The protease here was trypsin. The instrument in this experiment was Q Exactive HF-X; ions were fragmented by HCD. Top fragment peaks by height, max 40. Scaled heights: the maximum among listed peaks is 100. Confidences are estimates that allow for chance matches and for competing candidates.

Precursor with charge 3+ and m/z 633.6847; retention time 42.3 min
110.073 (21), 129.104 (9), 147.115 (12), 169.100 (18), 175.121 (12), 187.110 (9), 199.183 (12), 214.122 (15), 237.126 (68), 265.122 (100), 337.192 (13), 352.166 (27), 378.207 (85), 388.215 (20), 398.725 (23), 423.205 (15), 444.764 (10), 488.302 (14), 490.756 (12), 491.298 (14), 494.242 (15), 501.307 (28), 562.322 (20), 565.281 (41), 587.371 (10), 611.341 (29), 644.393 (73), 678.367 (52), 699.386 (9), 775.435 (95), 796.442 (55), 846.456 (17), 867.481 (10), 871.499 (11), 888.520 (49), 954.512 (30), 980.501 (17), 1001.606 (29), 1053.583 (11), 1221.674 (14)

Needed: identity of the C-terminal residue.
The residue is lysine (K).

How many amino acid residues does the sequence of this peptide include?
The peptide has 20 residues.

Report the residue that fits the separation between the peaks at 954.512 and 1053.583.
Observed difference: 99.071. Matching residue: valine (V). Residue mass: 99.068.

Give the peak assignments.
147.115 [y1], 562.322 [y6], 699.386 [y7], 796.442 [y8], 398.725 [y8++], 867.481 [y9], 954.512 [y10], 1053.583 [y11], 1221.674 [y13], 611.341 [y13++], 352.166 [b3], 423.205 [b4], 494.242 [b5], 565.281 [b6], 678.367 [b7], 388.215 [b8++], 846.456 [b9], 129.104 [y1-H2O], 187.110 [a2], 214.122 [internal AAA], 110.073 [imm. H]

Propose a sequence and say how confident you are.
DVHAAAIPAVSAPHLGSASK
Confidence: firm
Probable co-eluting peptide: TYLIMGVANKR (2+, m/z 633.37): 175.121 [y1], 265.122 [b2], 378.207 [b3], 488.302 [y4], 587.371 [y5], 644.393 [y6], 775.435 [y7], 888.520 [y8], 1001.606 [y9]